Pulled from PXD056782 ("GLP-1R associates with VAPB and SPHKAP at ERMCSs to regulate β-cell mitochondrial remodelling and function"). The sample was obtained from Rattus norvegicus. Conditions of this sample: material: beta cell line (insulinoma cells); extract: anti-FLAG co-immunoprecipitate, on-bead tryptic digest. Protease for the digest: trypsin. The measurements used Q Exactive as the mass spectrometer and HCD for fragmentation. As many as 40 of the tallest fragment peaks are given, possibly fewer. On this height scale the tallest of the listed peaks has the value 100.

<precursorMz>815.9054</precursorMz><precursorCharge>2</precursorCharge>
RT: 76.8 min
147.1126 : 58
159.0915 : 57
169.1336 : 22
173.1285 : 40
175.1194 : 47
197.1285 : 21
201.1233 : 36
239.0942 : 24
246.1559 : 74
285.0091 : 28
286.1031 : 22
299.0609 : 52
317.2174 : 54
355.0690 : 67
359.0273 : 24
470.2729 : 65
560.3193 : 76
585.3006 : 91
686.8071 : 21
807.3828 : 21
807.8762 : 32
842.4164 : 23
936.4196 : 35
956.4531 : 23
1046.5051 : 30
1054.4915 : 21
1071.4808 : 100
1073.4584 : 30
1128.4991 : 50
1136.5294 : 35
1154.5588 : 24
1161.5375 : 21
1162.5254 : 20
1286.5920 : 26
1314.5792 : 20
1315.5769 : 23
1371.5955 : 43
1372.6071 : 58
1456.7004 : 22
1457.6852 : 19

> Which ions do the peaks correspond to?
m/z 147.1126: y1 +K
m/z 317.2174: y3 +GL
m/z 560.3193: y5 +GW
m/z 1046.5051: y9
m/z 1161.5375: y10 +D
m/z 470.2729: b4
m/z 585.3006: b5 +D
m/z 842.4164: b7 +WA
m/z 956.4531: b8 +N
m/z 1071.4808: b9 +D
m/z 1128.4991: b10 +G
m/z 1314.5792: b11 +W
m/z 1371.5955: b12 +G
m/z 1456.7004: y13-H2O
m/z 1457.6852: y13-NH3
m/z 1286.5920: a11
m/z 807.3828: precursor-NH3++
m/z 159.0915: imm(W)
m/z 1315.5769: b11 13C
m/z 1372.6071: b12 13C

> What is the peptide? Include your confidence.
RVVDDWANDGWGLK, near certain

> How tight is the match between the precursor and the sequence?
Error in ppm: +3.9 (calculated m/z 815.9023).

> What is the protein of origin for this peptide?
Calnexin (Canx, P35565), residues 446 to 459.

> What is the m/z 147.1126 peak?
The signal at m/z 147.1126 is annotated y1: the last residue (K), charge 1+.